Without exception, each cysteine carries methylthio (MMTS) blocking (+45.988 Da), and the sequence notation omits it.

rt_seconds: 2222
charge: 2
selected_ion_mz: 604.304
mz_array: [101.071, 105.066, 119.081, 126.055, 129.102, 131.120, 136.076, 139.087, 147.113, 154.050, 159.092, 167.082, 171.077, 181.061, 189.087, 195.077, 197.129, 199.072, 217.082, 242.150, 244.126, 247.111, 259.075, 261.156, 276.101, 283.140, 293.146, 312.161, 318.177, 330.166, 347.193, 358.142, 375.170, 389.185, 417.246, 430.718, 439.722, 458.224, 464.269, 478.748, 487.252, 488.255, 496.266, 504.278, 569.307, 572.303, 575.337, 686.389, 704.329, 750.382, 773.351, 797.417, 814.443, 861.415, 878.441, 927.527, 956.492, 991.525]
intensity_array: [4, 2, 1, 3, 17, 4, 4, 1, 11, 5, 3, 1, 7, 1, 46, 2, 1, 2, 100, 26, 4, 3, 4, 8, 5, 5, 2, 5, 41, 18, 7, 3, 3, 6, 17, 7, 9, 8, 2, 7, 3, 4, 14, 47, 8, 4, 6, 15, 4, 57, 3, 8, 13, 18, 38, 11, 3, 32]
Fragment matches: 101.071: Imm-Q | 129.102: y1-H2O | 147.113: y1 | 189.087: a2 | 199.072: b2-H2O | 217.082: b2 | 242.150: int(LQ) | 247.111: int(M[+15.9949]V) | 261.156: y2 | 276.101: int(QM[+15.9949]) | 318.177: y3 | 330.166: b3 | 375.170: int(QM[+15.9949]V) | 389.185: int(LQM[+15.9949]) | 417.246: y4 | 430.718: y8-H2O(2+) | 439.722: y8(2+) | 458.224: b4 | 464.269: y9-CH4SO(2+) | 487.252: y5-NH3 | 488.255: int(LQM[+15.9949]V) | 496.266: y9(2+) | 504.278: y5 | 572.303: precursor-CH4SO(2+) | 686.389: y7-CH4SO | 704.329: b6 | 750.382: y7 | 773.351: b7-H2O | 814.443: y8-CH4SO | 861.415: y8-NH3 | 878.441: y8 | 927.527: y9-CH4SO | 991.525: y9
Suggested sequence: SQ[+0.9840]LQM[+15.9949]VSVGNK
Assignment confidence: 99%
Share of listed intensity explained: 86%; Observed mass: 1206.593 Da

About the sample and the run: The sample was prepared from Paramecium triaurelia. Sample conditions: strain: 51; material: whole cells; time: about 1.5 h before onset of autogamy; extract: anti-FLAG immunoprecipitation. The digest was prepared with trypsin. MS/MS acquired on LTQ Orbitrap Elite.